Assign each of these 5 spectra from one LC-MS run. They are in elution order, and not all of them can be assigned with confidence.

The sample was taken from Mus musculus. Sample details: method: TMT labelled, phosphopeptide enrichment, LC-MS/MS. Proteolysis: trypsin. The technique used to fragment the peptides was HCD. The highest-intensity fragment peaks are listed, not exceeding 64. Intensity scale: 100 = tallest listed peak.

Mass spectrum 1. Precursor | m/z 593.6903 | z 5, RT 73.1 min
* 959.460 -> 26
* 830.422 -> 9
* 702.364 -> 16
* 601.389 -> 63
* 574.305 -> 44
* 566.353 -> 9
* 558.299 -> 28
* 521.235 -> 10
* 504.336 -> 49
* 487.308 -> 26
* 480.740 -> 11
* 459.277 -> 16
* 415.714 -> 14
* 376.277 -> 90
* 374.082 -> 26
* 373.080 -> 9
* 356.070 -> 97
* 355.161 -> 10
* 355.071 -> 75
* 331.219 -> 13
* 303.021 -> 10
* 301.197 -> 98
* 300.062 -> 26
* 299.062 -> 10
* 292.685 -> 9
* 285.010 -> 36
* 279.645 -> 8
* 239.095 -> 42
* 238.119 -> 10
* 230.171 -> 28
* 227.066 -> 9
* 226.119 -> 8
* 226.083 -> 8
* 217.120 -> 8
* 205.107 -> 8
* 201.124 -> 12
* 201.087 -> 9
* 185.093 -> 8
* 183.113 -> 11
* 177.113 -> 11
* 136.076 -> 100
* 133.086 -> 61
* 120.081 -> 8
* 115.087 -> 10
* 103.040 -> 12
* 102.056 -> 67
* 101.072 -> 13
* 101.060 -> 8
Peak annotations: 376.277 [y1 +K(+229.16)]; 504.336 [y2 +Q]; 601.389 [y3 +P]; 301.197 [y3++]; 331.219 [b1 +(+229.16)-T]; 459.277 [b2 +Q]; 574.305 [b3 +D]; 702.364 [b4 +Q]; 830.422 [b5 +Q]; 959.460 [b6 +E]; 487.308 [y2-NH3]; 292.685 [y3-NH3++]; 183.113 [internal VT-H2O]; 201.087 [internal AE]; 201.124 [internal VT]; 226.119 [internal PQ]; 355.161 [internal PGAE]; 101.072 [imm(Q)]; 102.056 [imm(E)]; 136.076 [imm(Y)]; 230.171 [tag ion]
Putative peptide: (+229.16)-TQDQQEYYVTT(+79.97)PGAEVEDPQK(+229.16)
Probability correct: 0.30
Could also be: (+229.16)-TQDQQEYY(+79.97)VTTPGAEVEDPQK(+229.16) (prob. 0.25); (+229.16)-TQDQQEY(+79.97)YVTTPGAEVEDPQK(+229.16) (prob. 0.25); (+229.16)-TQDQQEYYVT(+79.97)TPGAEVEDPQK(+229.16) (prob. 0.10)
Localization is not certain.

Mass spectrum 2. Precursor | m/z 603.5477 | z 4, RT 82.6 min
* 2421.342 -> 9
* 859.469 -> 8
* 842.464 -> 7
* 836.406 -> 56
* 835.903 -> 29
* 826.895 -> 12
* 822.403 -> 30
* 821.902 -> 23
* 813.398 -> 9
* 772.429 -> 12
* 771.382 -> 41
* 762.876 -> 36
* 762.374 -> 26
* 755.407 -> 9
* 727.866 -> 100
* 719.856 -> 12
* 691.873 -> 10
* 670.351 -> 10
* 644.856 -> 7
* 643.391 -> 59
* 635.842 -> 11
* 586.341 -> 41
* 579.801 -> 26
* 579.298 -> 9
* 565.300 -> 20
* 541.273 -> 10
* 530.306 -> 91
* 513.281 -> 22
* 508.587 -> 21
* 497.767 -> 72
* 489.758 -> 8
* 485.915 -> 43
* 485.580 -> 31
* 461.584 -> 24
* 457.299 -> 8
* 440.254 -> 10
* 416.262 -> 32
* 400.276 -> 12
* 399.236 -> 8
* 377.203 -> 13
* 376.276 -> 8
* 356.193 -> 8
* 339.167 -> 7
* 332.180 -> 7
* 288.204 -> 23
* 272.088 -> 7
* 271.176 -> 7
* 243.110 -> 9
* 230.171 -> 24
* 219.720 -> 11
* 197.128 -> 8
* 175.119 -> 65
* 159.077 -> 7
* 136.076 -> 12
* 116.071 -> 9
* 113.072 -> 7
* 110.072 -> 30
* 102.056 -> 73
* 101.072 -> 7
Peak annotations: 175.119 [y1 +R]; 288.204 [y2 +L]; 416.262 [y3 +Q]; 530.306 [y4 +N]; 643.391 [y5 +L]; 772.429 [y6 +E]; 859.469 [y7 +S]; 400.276 [b2 +(+229.16)-GL]; 457.299 [b3 +G]; 586.341 [b4 +E]; 440.254 [b6++ +HR]; 497.767 [b7++ +D]; 332.180 [b7+++]; 579.298 [b8++ +Y]; 635.842 [b9++ +L]; 271.176 [y2-NH3]; 399.236 [y3-NH3]; 513.281 [y4-NH3]; 755.407 [y6-NH3]; 670.351 [b10-H3PO4++]; 727.866 [b11-H3PO4++]; 771.382 [b12-H3PO4++]; 835.903 [b13-H3PO4++]; 243.110 [internal NQ]; 356.193 [internal LNQ]; 101.072 [imm(Q)]; 102.056 [imm(E)]; 110.072 [imm(H)]; 136.076 [imm(Y)]; 230.171 [tag ion]; 836.406 [b13-H3PO4++ isotope]
Putative peptide: (+229.16)-GLGEHRDYLS(+79.97)DSELNQLR
Probability correct: 0.99
Modifications: a TMT 6/10/11-plex tag on the N-terminus and phosphorylation on S10; Chemical formula: C96[13C]4H161N29[15N]O37P; Precursor mass error: +5.6 ppm; Backbone bonds with an ion: 14 of 17

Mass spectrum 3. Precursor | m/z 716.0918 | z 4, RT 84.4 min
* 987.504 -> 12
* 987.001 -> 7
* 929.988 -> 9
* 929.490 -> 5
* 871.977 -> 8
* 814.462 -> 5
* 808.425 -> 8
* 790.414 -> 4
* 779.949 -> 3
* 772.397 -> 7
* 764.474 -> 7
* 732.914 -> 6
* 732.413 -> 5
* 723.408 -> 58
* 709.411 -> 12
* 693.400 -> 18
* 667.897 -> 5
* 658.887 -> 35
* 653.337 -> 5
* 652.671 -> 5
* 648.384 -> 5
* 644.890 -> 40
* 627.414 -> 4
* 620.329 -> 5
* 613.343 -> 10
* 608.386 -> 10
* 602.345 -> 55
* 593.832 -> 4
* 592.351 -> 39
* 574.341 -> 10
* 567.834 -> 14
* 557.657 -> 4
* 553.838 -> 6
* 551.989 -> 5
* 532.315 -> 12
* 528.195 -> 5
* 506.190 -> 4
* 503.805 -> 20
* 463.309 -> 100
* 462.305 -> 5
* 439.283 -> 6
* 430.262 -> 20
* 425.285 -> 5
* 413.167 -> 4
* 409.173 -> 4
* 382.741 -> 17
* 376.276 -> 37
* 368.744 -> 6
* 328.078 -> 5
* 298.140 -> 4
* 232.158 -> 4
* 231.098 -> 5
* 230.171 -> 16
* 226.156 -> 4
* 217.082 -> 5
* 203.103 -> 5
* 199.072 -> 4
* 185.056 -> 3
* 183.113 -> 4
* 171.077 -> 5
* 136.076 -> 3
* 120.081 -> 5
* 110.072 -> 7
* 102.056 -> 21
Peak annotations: 376.276 [y1 +K(+229.16)]; 463.309 [y2 +S]; 232.158 [y2++]; 592.351 [y3 +E]; 693.400 [y4 +T]; 808.425 [y5 +D]; 627.414 [b3 +(+229.16)-RQL]; 764.474 [b4 +H]; 382.741 [b4++]; 439.283 [b5++ +I]; 503.805 [b6++ +E]; 532.315 [b7++ +G]; 567.834 [b8++ +A]; 772.397 [b11++ +S(+79.97)LE]; 574.341 [y3-H2O]; 790.414 [y5-H2O]; 602.345 [b9-H3PO4++]; 658.887 [b10-H3PO4++]; 723.408 [b11-H3PO4++]; 779.949 [b12-H3PO4++]; 199.072 [internal DT-H2O]; 203.103 [internal TE-CO]; 217.082 [internal DT]; 231.098 [internal TE]; 102.056 [imm(E)]; 110.072 [imm(H)]; 230.171 [tag ion]
Putative peptide: (+229.16)-RQLHIEGAS(+79.97)LELS(+79.97)DDDTESK(+229.16)
Probability correct: 0.99
Modifications: a TMT 6/10/11-plex tag on the N-terminus, phosphorylation on S9, phosphorylation on S13 and a TMT 6/10/11-plex tag on K20; Chemical formula: C108[13C]8H193N29[15N]2O48P2; Precursor mass error: +2.9 ppm; Backbone bonds with an ion: 12 of 19

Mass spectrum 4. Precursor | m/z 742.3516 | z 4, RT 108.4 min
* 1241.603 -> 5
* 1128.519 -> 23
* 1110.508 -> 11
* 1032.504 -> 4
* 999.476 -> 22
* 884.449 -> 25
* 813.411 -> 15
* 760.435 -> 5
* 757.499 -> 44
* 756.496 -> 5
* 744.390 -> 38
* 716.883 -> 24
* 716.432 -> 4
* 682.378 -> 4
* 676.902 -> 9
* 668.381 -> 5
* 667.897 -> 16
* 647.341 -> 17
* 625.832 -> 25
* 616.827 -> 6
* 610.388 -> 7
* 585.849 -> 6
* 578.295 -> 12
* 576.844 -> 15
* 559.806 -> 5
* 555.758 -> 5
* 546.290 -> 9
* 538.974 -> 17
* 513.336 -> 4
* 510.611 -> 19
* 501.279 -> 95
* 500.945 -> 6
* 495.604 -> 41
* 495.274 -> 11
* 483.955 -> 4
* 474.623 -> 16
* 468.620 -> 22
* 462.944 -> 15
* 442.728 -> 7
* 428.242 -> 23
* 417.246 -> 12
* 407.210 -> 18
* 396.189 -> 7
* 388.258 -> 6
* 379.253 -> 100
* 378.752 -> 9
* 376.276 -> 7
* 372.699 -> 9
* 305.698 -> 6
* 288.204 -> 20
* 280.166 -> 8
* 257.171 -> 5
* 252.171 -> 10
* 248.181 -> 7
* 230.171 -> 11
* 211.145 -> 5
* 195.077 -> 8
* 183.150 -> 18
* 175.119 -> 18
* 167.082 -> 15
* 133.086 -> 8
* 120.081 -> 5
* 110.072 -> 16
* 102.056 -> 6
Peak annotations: no assignments
Putative peptide: no confident match

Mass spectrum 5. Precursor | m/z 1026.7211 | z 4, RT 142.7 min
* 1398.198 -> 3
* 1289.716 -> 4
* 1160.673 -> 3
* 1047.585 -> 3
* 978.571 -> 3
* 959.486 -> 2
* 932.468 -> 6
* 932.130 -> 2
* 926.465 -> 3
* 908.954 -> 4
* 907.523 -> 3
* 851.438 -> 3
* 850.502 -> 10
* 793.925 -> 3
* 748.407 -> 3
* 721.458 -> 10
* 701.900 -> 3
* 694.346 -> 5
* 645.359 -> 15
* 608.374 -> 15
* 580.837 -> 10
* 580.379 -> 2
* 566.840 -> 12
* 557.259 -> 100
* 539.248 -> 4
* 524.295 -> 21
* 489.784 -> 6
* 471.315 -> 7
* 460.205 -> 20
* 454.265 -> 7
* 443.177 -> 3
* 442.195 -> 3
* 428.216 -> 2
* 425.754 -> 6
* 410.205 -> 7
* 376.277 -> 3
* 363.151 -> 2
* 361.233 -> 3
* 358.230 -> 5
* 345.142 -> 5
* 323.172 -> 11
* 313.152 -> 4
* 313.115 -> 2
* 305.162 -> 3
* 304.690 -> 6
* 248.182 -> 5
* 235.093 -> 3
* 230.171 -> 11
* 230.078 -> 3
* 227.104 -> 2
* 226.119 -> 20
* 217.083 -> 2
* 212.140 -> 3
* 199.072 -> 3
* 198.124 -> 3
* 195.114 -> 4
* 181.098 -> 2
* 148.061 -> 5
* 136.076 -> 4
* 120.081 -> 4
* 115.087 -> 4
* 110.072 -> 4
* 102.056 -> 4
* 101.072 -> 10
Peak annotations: 148.061 [y1 +E]; 235.093 [y2 +S]; 363.151 [y3 +Q]; 460.205 [y4 +P]; 557.259 [y5 +P]; 358.230 [b1 +(+229.16)-Q]; 471.315 [b2 +L]; 608.374 [b3 +H]; 304.690 [b3++]; 721.458 [b4 +I]; 361.233 [b4++]; 850.502 [b5 +E]; 425.754 [b5++]; 907.523 [b6 +G]; 454.265 [b6++]; 489.784 [b7++ +A]; 694.346 [b10++ +S(+79.97)LE]; 217.083 [y2-H2O]; 345.142 [y3-H2O]; 442.195 [y4-H2O]; 443.177 [y4-NH3]; 539.248 [y5-H2O]; 1047.585 [b8-H3PO4]; 524.295 [b8-H3PO4++]; 1160.673 [b9-H3PO4]; 580.837 [b9-H3PO4++]; 1289.716 [b10-H3PO4]; 645.359 [b10-H3PO4++]; 701.900 [b11-H3PO4++]; 580.379 [a3]; 195.114 [internal PP]; 198.124 [internal QP-CO]; 226.119 [internal QP]; 230.078 [internal ND]; 313.152 [internal PQS]; 323.172 [internal QPP]; 410.205 [internal PPQS]; 101.072 [imm(Q)]; 102.056 [imm(E)]; 110.072 [imm(H)]; 230.171 [tag ion]
Putative peptide: (+229.16)-QLHIEGAS(+79.97)LELS(+79.97)DDDTESK(+229.16)TSDVNDTQPPQSE
Probability correct: 0.25
Could also be: (+229.16)-QLHIEGAS(+79.97)LELSDDDTESK(+229.16)TS(+79.97)DVNDTQPPQSE (prob. 0.20); (+229.16)-QLHIEGAS(+79.97)LELSDDDTES(+79.97)K(+229.16)TSDVNDTQPPQSE (prob. 0.20); (+229.16)-QLHIEGAS(+79.97)LELSDDDT(+79.97)ESK(+229.16)TSDVNDTQPPQSE (prob. 0.15)
Localization is not certain.